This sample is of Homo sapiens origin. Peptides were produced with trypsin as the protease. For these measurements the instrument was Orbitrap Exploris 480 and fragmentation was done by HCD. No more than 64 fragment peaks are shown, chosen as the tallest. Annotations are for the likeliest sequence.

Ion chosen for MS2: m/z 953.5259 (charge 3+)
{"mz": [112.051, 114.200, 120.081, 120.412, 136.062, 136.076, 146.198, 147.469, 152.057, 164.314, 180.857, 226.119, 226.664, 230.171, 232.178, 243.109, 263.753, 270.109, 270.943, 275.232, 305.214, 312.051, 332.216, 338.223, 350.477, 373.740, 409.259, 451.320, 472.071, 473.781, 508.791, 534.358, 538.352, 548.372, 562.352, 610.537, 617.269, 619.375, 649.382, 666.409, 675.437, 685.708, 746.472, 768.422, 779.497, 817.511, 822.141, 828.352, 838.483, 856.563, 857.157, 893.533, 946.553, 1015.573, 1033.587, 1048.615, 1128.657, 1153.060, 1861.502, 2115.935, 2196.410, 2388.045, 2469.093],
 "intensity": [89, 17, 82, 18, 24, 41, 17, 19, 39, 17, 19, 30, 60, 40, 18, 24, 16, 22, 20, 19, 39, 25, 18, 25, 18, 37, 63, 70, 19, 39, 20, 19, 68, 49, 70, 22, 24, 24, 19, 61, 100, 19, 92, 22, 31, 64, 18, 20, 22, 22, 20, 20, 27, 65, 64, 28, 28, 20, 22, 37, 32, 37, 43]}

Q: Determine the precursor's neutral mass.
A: Taking the proton mass 1.00728 off the m/z and then multiplying by 3 gives 2857.556 Da.

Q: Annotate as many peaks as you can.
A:
ion	m/z
b4	675.437
b5	746.472
imm. F	120.081
y1	451.320
b3	562.352
y2	538.352
b8-H2O	1015.573
b6	817.511
b8	1033.587
y3	666.409
cleaved tag	305.214
y4	779.497
b9-H2O	1128.657
b7	946.553
y5	893.533
y3-NH3	649.382
a3	534.358

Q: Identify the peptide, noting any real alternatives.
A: [TMTpro]-SGILAAESIFNQLTSENLQSK[TMTpro] (0.99)

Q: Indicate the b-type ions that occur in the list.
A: b3, b4, b5, b6, b7 and b8.

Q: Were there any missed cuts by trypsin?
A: None were missed.